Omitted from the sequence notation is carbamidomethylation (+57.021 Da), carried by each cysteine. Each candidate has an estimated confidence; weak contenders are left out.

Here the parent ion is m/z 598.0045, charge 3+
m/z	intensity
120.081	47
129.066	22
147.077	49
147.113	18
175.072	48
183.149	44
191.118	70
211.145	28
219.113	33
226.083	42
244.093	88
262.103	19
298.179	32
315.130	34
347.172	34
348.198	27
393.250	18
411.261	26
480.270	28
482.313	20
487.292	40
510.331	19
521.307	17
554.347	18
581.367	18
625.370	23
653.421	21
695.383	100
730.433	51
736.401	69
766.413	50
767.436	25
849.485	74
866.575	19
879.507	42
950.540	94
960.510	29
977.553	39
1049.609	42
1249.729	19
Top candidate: SSSAPLSLVALAPHSVQK
ID confidence: firm, 99%
Alternatives: n/a
PTMs: none | Calculated monoisotopic mass: 1790.9890 Da | Precursor mass error: +1.5 ppm | Protein match: Nascent polypeptide-associated complex subunit alpha, muscle-specific form (Naca, P70670) | Organism: Mus musculus | Stretches of unproven order: P5-L6, S7-L8, P13-Q17
Fragment annotation:
120.081	47	n/a
129.066	22	n/a
147.077	49	a2
147.113	18	y1
175.072	48	b2
183.149	44	PL-CO internal
191.118	70	n/a
211.145	28	PL internal
219.113	33	n/a
226.083	42	n/a
244.093	88	b3-H2O
262.103	19	b3
298.179	32	PLS internal
315.130	34	b4-H2O
347.172	34	n/a
348.198	27	y6++
393.250	18	n/a
411.261	26	PLSL internal
480.270	28	n/a
482.313	20	n/a
487.292	40	n/a
510.331	19	PLSLV internal
521.307	17	n/a
554.347	18	n/a
581.367	18	PLSLVA internal
625.370	23	y12++
653.421	21	n/a
695.383	100	y6
730.433	51	y14++
736.401	69	n/a
766.413	50	y7
767.436	25	n/a
849.485	74	n/a
866.575	19	n/a
879.507	42	y8
950.540	94	y9
960.510	29	n/a
977.553	39	n/a
1049.609	42	y10
1249.729	19	y12

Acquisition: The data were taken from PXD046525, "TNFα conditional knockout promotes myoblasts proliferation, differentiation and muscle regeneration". Organism(s): Mus musculus. The sample: material: primary myoblasts; genotype: floxed control (Tnf flox); time: 2 days differentiation; extract: nuclear protein fraction. Protease for the digest: trypsin. Instrument and fragmentation method: Orbitrap Exploris 480, HCD.